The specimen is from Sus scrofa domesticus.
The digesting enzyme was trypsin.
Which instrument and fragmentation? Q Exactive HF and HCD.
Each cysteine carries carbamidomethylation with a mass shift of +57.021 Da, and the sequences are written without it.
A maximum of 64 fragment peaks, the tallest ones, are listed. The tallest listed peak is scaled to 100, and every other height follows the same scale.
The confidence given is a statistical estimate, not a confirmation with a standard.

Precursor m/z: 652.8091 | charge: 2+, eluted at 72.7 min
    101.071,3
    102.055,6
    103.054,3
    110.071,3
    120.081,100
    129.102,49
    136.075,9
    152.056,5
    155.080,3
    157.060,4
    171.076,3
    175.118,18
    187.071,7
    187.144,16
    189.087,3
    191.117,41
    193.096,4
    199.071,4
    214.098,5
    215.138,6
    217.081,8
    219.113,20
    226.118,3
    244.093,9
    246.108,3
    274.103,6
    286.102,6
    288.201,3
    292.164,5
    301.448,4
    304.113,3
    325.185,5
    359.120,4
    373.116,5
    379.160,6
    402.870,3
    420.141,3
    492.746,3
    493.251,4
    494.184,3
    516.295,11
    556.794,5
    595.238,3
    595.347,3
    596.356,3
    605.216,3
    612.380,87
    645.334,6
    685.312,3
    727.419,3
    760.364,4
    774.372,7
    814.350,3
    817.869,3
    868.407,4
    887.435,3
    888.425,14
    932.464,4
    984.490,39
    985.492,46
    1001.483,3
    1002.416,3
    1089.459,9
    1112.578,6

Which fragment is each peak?
175.118 y1 +R | 516.295 y4 +PLM | 645.334 y5 +E | 774.372 y6 +E | 888.425 y7 +N | 304.113 b3 +SSE | 984.490 y8-17 | 492.746 y8-17^2 | 157.060 b2-18 | 286.102 b3-18 | 102.055 imm(E) | 493.251 y8-17^2+i | 985.492 y8-17+i

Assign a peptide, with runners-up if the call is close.
SSELNEEPLMR
Estimated confidence: confident, 98%

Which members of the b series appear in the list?
b3.